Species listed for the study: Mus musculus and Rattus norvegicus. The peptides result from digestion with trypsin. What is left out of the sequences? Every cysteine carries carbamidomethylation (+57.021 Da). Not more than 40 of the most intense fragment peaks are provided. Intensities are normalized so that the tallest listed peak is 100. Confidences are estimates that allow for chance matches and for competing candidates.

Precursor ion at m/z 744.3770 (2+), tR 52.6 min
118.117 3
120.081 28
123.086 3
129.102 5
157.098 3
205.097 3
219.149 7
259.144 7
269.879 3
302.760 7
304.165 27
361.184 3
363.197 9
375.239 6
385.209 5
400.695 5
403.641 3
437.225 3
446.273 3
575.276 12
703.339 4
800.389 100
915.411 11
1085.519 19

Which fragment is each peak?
{"y3 +STR": 363.197, "y5 +PD": 575.276, "y7 +GA": 703.339, "y8 +P": 800.389, "y8++": 400.695, "y9 +D": 915.411, "y11 +GL": 1085.519, "b2 +VG": 157.098, "b3 +F": 304.165, "y2-NH3": 259.144, "a2": 129.102, "internal GF": 205.097, "internal GFVG": 361.184, "internal VGLD": 385.209, "Imm-F": 120.081}

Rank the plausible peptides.
VGFVGLDPGAPDSTR, probability 99%

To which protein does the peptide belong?
Potassium voltage-gated channel subfamily KQT member 2 (Kcnq2, Q9Z351, Mus musculus), residues 22 to 36 (not unique: other genes encoding it, 2).

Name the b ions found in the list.
b2 and b3.

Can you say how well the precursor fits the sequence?
Error -1.5 ppm vs. calculated m/z 744.3781.